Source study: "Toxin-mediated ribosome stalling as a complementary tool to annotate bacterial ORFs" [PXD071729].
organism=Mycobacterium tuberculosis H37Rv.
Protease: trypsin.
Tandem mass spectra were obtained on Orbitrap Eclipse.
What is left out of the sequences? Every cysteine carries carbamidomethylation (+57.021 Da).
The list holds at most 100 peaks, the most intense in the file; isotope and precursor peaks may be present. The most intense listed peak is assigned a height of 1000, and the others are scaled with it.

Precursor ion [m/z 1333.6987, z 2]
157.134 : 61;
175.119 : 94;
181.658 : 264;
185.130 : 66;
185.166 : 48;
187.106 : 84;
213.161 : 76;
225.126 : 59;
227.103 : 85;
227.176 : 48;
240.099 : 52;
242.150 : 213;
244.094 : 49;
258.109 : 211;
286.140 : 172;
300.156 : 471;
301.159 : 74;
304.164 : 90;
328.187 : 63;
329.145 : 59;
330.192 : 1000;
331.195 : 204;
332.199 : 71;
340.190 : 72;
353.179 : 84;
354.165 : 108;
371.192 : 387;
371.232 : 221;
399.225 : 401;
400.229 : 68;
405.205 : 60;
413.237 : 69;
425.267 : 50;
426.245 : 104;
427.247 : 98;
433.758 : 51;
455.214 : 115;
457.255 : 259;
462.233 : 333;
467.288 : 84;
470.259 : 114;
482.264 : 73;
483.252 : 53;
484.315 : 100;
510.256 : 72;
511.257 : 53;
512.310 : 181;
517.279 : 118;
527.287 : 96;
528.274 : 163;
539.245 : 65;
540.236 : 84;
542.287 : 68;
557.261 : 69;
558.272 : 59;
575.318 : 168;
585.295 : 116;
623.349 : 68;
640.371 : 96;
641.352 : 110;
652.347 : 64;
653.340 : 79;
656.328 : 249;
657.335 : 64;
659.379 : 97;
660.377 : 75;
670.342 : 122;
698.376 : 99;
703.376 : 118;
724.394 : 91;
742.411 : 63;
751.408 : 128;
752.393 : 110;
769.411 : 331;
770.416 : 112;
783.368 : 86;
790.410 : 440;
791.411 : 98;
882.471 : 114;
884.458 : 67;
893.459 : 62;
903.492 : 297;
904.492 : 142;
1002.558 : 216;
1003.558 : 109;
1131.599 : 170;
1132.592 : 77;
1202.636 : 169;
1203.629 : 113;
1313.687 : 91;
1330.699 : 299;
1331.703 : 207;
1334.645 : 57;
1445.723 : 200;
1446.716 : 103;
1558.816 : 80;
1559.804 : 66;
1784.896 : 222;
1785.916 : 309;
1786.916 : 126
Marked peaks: y1 at 175.12, y2 at 304.16, y3 at 405.21, y4 at 462.23, y5 at 575.32, y6 at 703.38, y7 at 790.41, y8 at 903.49, y9 at 1002.56, y10 at 1131.60, y11 at 1202.64, y12 at 1330.70, y13 at 1445.72, y14 at 1558.82, y16 at 1784.90, b2 at 185.13, b3 at 300.16, b4 at 399.23, b5 at 512.31, b6 at 640.37, b7 at 769.41, y12-NH3 at 1313.69, y16-NH3²⁺ at 884.46, b6-NH3 at 623.35, b7-H2O at 751.41, b7-NH3 at 752.39, a2 at 157.13, a4 at 371.23, a5 at 484.32, internal VL-CO at 185.17, internal VL at 213.16, internal PE at 227.10, internal QE-H2O at 240.10, internal LQ at 242.15, internal DQ at 244.09, internal QE at 258.11, internal ADV at 286.14, internal DVL at 328.19, internal QAE at 329.15, internal ELP at 340.19, internal LQE at 371.19, internal PELD at 455.21, internal VLQE at 470.26, b3 M+1 at 301.16, b4 M+1 at 400.23, b7 M+1 at 770.42, y7 M+1 at 791.41, y8 M+1 at 904.49, y9 M+1 at 1003.56, y10 M+1 at 1132.59, y11 M+1 at 1203.63, y12 M+1 at 1331.70, y13 M+1 at 1446.72
Putative IDs:
* LADVLQELPELDQAEVLSQLGTER (confidence 0.99)
Elemental formula: C115H192N30O42
Mass error: +0.7 ppm
Bonds covered: 21 of 23
Protein match: Conserved protein (Rv1232c, O86315)
Organism: Mycobacterium tuberculosis
Neutral mass: 2665.383 Da